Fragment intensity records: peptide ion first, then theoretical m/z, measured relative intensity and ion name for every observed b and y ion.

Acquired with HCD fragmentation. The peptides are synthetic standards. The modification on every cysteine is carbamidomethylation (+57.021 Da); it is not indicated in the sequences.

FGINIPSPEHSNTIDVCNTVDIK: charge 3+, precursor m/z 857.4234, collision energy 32
147.113	14	y1
205.097	17	b2
260.197	36	y2
318.181	19	b3
375.224	21	y3
432.224	63	b4
474.292	8	y4
545.308	30	b5
575.340	6	y5
689.383	8	y6
808.391	16	y14++
849.413	18	y7
921.439	45	y16++
941.444	2	b17++
948.482	21	y8
964.955	11	y17++
1013.481	100	y18++
1063.509	29	y9
1070.023	7	y19++
1127.044	7	y20++
1176.593	11	y10
1277.641	5	y11
1391.683	7	y12
1478.716	12	y13
1615.774	2	y14

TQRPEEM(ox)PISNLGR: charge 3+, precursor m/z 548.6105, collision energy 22
230.114	11	b2
232.140	3	y2
345.224	2	y3
371.180	10	b6++
378.722	65	y7++
386.215	9	b3
444.698	100	b7++
452.239	10	y8++
459.267	10	y4
493.224	12	b8++
516.761	2	y9++
546.299	91	y5
549.766	29	b9++
593.282	6	b10++
612.310	4	b5
629.808	9	y11++
659.383	7	y6
706.846	1	b12++
707.859	27	y12++
741.353	17	b6
756.436	82	y7
771.888	4	y13++
888.388	48	b7
903.472	2	y8

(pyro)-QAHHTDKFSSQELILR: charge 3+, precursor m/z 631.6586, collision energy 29
175.119	59	y1
288.203	19	y2
320.135	79	b3
401.186	43	b7++
401.287	36	y3
457.194	41	b4
474.720	37	b8++
514.371	77	y4
518.236	40	b9++
558.242	18	b5
561.752	20	b10++
610.854	20	y10++
643.414	100	y5
668.367	34	y11++
673.269	29	b6
690.302	29	b12++
718.891	65	y12++
746.844	21	b13++
771.472	44	y6
787.420	63	y13++
801.364	34	b7
858.504	57	y7
945.536	77	y8
1092.605	24	y9

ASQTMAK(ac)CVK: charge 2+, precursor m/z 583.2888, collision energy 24
147.113	21	y1
159.076	12	b2
246.181	5	y2
287.135	10	b3
324.181	1	y5++
388.183	25	b4
389.701	4	y6++
406.212	31	y3
440.225	2	y7++
504.254	39	y8++
519.223	11	b5
547.770	19	y9++
576.317	42	y4
590.260	5	b6
647.354	93	y5
760.366	4	b7
778.395	69	y6
879.443	100	y7
920.396	2	b8
1007.501	10	y8
1019.465	5	b9

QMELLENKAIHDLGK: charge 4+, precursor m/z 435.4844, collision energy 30
147.113	29	y1
204.134	63	y2
260.106	16	b2
285.156	35	y5++
317.218	57	y3
341.698	11	y6++
377.216	28	y7++
389.149	40	b3
413.235	40	y11+++
432.245	59	y4
441.264	16	y8++
498.285	85	y9++
502.233	24	b4
562.807	65	y10++
569.304	100	y5
619.349	67	y11++
682.388	31	y6
753.425	67	y7

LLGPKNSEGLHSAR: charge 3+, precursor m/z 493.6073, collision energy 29
175.119	5	y1
227.175	14	b2
235.627	34	y4++
246.156	4	y2
284.197	4	b3
292.169	5	y5++
320.680	20	y6++
333.188	27	y3
428.717	3	y8++
448.745	1	b9++
470.247	36	y4
485.739	6	y9++
549.786	10	y10++
573.817	5	b11++
583.331	4	y5
598.313	17	y11++
626.823	100	y12++
640.353	16	y6
683.365	21	y13++
710.420	3	b7
769.395	4	y7
839.462	4	b8
856.427	8	y8
896.484	14	b9
970.470	13	y9
1009.568	9	b10
1098.565	2	y10

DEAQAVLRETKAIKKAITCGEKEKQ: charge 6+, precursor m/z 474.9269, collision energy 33
147.076	100	y1
245.077	78	b2
266.658	4	y4++
275.171	17	y2
316.114	6	b3
359.690	5	y6++
404.214	10	y3
439.705	14	y7++
473.926	8	y12+++
490.229	29	y8++
511.620	7	y13+++
532.309	18	y4
535.299	22	y14+++
546.771	6	y9++
561.325	3	b15+++
577.998	4	y15+++
582.290	29	y10++
611.680	4	y16+++
646.337	28	y11++
656.381	8	b18+++
710.385	16	y12++
718.373	18	y6
744.423	4	y19+++
802.445	8	y14++
878.404	8	y7
979.451	7	y8

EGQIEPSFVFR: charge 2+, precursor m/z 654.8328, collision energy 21
175.119	2	y1
315.130	23	b3
322.187	5	y2
376.708	2	y6++
421.256	4	y3
428.214	13	b4
557.257	22	b5
561.801	5	y9++
568.324	1	y4
752.409	100	y6
881.452	42	y7
987.478	1	b9
994.536	22	y8

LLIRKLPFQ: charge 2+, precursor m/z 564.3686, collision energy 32
147.076	100	y1
227.175	14	b2
294.145	22	y2
391.198	50	y3
417.800	12	b7++
491.334	18	b8++
496.361	8	b4
507.827	11	y8++
624.456	16	b5
737.540	86	b6
901.562	45	y7
981.661	34	b8

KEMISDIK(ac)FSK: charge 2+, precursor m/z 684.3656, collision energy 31
147.113	18	y1
234.145	28	y2
258.145	23	b2
381.213	36	y3
389.185	21	b3
494.263	1	b8++
502.269	17	b4
551.319	36	y4
589.301	4	b5
664.403	32	y5
704.328	16	b6
779.430	17	y6
817.412	12	b7
866.462	100	y7
979.546	52	y8
987.518	17	b8
1110.586	94	y9
1134.586	9	b9
1221.618	17	b10
1239.629	61	y10

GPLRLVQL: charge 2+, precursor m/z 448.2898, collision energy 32
132.102	44	y1
155.081	18	b2
260.160	11	y2
269.179	3	b5++
318.713	11	b6++
424.267	46	b4
537.351	42	b5
628.414	14	y5
636.419	100	b6
741.498	20	y6
764.478	54	b7

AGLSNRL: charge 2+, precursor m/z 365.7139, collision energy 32
129.066	7	b2
132.102	2	y1
288.203	2	y2
402.246	10	y3
489.278	100	y4
602.362	18	y5
659.383	38	y6

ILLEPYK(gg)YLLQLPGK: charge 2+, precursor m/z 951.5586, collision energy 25
147.113	1	y1
204.134	2	y2
227.175	29	b2
301.187	67	y3
340.259	19	b3
414.271	18	y4
469.302	24	b4
542.330	9	y5
566.355	1	b5
655.414	9	y6
668.885	2	y10++
717.411	100	y11++
729.418	3	b6
744.927	1	b11++
768.498	6	y7
781.932	28	y12++
801.469	1	b12++
838.475	27	y13++
895.017	15	y14++
931.561	15	y8
971.556	6	b7
1134.619	11	b8
1173.699	6	y9
1247.703	5	b9
1336.762	4	y10
1360.787	6	b10
1433.815	68	y11
1488.846	8	b11
1562.858	10	y12
1601.930	17	b12
1675.942	4	y13